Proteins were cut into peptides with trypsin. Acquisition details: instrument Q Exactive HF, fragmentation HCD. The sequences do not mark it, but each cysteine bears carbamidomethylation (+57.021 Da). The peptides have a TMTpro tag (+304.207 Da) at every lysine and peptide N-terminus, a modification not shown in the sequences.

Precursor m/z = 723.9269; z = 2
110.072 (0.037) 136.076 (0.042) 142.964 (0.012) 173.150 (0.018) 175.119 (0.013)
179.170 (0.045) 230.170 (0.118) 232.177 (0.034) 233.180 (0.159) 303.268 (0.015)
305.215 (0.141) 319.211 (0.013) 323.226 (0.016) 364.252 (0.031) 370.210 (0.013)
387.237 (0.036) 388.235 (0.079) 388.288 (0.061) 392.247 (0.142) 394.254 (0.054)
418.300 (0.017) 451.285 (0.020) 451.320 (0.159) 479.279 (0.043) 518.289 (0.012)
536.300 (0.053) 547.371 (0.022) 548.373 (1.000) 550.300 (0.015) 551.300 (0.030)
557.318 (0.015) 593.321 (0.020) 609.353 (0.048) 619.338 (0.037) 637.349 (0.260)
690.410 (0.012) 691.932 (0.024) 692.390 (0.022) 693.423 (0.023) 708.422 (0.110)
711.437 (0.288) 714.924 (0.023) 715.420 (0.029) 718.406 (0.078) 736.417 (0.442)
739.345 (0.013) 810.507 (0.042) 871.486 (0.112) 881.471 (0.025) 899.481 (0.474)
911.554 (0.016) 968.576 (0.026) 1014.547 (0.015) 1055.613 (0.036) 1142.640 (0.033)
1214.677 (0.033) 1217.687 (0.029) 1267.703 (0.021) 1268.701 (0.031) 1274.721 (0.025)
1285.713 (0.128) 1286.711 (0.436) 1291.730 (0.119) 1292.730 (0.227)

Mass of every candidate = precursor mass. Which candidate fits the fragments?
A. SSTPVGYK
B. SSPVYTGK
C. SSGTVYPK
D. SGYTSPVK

Candidate C.

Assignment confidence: 0.99
Assigned peaks:
mz,ion
451.32,y1
548.37,y2
711.44,y3
810.51,y4
911.55,y5
968.58,y6
1055.61,y7
392.25,b1
479.28,b2
536.30,b3
637.35,b4
736.42,b5
899.48,b6
693.42,y3-H2O
518.29,b3-H2O
619.34,b4-H2O
718.41,b5-H2O
881.47,b6-H2O
364.25,a1
451.29,a2
609.35,a4
708.42,a5
871.49,a6
714.92,parent-H2O++
715.42,parent-NH3++
136.08,Y immonium
305.22,tag ion